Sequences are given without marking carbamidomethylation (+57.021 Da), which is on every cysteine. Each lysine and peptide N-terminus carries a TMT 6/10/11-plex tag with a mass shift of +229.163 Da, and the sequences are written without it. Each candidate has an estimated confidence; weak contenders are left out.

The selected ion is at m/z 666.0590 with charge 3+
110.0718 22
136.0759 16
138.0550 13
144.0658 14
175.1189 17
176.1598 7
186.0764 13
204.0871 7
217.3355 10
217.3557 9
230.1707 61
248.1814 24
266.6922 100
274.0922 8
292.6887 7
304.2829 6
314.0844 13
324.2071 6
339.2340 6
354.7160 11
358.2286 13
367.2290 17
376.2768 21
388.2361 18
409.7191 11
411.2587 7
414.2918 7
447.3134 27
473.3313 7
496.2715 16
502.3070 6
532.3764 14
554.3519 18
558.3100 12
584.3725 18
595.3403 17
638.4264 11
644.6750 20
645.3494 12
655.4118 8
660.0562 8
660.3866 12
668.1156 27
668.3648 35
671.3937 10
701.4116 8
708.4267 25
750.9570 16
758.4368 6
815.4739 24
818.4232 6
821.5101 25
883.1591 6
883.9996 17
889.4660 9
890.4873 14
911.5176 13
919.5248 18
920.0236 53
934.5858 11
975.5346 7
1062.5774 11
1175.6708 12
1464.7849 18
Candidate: HEVLLISAEQDKR
Confidence: 0.99
Molecular formula: C82[13C]8H152N22[15N]2O26 | Theoretical neutral mass: 1995.1519 Da | Mass error: +1.7 ppm | Matched intensity: 49% | Backbone bonds with an ion: 11 of 12 | From protein: Vigilin (Hdlbp, Q9Z1A6) | Residues: 210-222 | Species: Rattus norvegicus | Neutral mass: 1995.155 Da | Residues the ladder does not order: A8-E9
Peaks accounted for: 110.07 immonium H, 175.12 y1, 230.17 intact tag, 266.69 y2^2, 324.21 y3^2, 339.23 a1, 354.72 b4^2, 367.23 b1, 388.24 y4^2, 411.26 b5^2, 496.27 b2, 502.31 b7-H2O^2, 532.38 y2, 595.34 b3, 660.06 parent-H2O^3, 660.39 parent-NH3^3, 701.41 y10^2, 708.43 b4, 750.96 y11^2, 758.44 y4-NH3, 815.47 y12^2, 821.51 b5, 911.52 b12^2, 934.59 b6, 975.53 y6, 1062.58 y7, 1175.67 y8, 1464.78 b11
Probably mixed in: AAADLM[+15.9949]AYCEAHAK, charge 3, m/z 666.01; its peaks: 376.28 y1, 447.31 y2, 558.31 b4, 584.37 y3, 655.41 y4, 671.39 b5, 818.42 b6, 889.47 b7

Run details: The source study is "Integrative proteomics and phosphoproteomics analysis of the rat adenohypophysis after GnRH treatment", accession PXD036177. Sample species: Rattus norvegicus. Proteins were proteolysed with trypsin. Instrument: Q Exactive HF; fragmentation: HCD.